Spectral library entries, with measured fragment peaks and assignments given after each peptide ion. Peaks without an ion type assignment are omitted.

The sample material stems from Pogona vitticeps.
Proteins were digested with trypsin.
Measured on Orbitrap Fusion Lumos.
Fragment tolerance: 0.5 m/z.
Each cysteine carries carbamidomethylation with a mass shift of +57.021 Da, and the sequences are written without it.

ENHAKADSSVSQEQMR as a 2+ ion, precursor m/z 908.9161
452.2 99 b4
651.3 95 b6
787.6 300 y14++
844.6 196 y15++
900.2 999 p-H2O++
1051.5 176 y9
1166.5 183 y10
1237.6 360 y11
1365.7 279 y12
1436.8 141 y13
Confidence in the match: 99%